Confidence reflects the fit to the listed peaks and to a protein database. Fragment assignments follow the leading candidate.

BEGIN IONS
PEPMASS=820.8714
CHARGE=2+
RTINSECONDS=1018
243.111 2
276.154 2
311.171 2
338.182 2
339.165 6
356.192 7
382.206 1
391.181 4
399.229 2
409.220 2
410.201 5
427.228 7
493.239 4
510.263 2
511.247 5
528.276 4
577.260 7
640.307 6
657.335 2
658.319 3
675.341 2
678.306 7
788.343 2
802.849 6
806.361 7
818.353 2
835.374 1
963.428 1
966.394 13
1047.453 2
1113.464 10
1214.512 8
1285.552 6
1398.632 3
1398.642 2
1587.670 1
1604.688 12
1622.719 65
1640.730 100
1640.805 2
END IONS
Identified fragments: {"b2": 243.11, "y2": 276.15, "b3-H2O": 338.18, "b3-NH3": 339.17, "b3": 356.19, "y3": 391.18, "b4-H2O": 409.22, "b4-NH3": 410.20, "b4": 427.23, "b5-H2O": 510.26, "b5-NH3": 511.25, "b5": 528.28, "y4": 577.26, "b6-H2O": 657.34, "b6-NH3": 658.32, "b6": 675.34, "y5": 678.31, "y6": 806.36, "b7-NH3": 818.35, "b7": 835.37, "b8": 963.43, "y7": 966.39, "b9-NH3": 1047.45, "y8": 1113.46, "y9": 1214.51, "y10": 1285.55, "y11": 1398.63, "parent": 1640.73}
Proposed peptides:
* QNLATFC(cam)QTWDEK (0.99)
Mods: carbamidomethylation on C7
Chemical formula: C71H105N19O24S
Mass error: -1.1 ppm
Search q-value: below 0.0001
Protein: Glutamate decarboxylase (Amuc_0372, B2UN99)
Organism: Akkermansia muciniphila

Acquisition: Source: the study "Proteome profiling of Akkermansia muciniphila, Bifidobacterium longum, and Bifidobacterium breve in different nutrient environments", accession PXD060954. Source organism: Akkermansia muciniphila ATCC BAA-835. The study asks how glycans shape growth and protein expression of Akkermansia muciniphila, Bifidobacterium breve and Bifidobacterium longum in monoculture and pairwise co-culture. Cultures were grown anaerobically for 24 h in BHI base medium alone or with glucose + N-acetylglucosamine, mucin or arabinoxylan, with three biological replicates each, and analysed by label-free proteomics. Experimental condition: strain: ATCC BAA-835; treatment: monoculture; medium: BHI base medium; material: cell pellet; time: 24 h. Digestion was done with trypsin. Mass spectrometer used: timsTOF Pro.